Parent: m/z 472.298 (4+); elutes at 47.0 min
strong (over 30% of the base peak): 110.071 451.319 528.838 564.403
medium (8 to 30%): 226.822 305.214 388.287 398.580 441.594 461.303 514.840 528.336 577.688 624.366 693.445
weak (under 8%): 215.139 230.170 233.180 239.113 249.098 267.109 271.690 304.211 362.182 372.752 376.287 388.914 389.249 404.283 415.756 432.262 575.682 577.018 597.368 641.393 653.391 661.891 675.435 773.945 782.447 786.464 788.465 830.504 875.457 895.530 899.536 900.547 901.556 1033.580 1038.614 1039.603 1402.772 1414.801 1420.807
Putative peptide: (tmtpro)-VGYK(tmtpro)HELK(tmtpro) - 0.99
Modifications: a TMTpro tag on the N-terminus, a TMTpro tag on K4 and a TMTpro tag on K8
Matched intensity: 67%
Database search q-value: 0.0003
Neutral mass: 1885.163 Da
Stretches of unproven order: none
What each peak is: 110.071 Imm-H; 239.113 internal-HE-CO; 249.098 internal-HE-H2O; 267.109 internal-HE; 305.214 intact tag; 376.287 a1; 398.580 b5³⁺; 404.283 b1; 415.756 y4²⁺; 441.594 b6³⁺; 451.319 y1; 461.303 b2; 528.838 b4²⁺; 564.403 y2; 597.368 b5²⁺; 624.366 b3; 653.391 internal-GYK(tmtpro); 661.891 b6²⁺; 675.435 y3-H2O; 693.445 y3; 830.504 y4

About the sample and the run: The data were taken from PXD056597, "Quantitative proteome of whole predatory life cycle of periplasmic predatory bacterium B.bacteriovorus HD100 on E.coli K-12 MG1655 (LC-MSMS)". Sample organism: Bdellovibrio bacteriovorus HD100. Sample conditions: strain: HD100 and K-12 MG1655; material: cell pellet; genotype: wild type; medium: Ca/HEPES buffer. The protease here was trypsin. Mass spectrometer: Orbitrap Fusion Lumos.